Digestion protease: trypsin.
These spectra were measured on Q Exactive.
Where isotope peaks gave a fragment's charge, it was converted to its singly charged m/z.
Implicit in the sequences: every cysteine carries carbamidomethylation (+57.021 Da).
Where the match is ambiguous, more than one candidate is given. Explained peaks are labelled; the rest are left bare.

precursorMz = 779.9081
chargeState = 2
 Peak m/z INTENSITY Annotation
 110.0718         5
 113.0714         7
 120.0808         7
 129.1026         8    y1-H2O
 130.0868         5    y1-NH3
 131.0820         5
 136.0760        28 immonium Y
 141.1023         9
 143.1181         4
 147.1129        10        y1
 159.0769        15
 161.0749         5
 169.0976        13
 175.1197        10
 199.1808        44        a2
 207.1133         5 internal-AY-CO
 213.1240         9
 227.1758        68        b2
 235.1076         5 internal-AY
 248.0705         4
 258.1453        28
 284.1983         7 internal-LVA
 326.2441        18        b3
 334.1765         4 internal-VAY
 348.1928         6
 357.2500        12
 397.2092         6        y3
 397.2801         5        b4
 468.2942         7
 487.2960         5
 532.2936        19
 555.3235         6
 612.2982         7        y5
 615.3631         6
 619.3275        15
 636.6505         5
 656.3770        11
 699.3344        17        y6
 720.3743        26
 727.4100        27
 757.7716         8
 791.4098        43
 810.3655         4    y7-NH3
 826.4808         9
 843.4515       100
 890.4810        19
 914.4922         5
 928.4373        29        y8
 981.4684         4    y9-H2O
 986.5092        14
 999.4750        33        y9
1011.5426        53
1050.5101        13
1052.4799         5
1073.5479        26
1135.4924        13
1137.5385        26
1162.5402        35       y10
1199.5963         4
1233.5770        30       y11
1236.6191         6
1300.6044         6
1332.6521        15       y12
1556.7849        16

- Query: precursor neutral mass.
  Applying (m/z − 1.00728) × 2 yields 1557.802 Da.

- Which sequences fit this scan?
  ILVAYATQSNTSYK, probability 99%

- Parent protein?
  tRNA 4-demethylwyosine synthase (AdoMet-dependent) (Tb07.21H15.230, Q57XT3), residues 98 to 111.

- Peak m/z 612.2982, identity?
  m/z 612.2982 is identified as y5, representing the last 5 residues (NTSYK), charge 1+.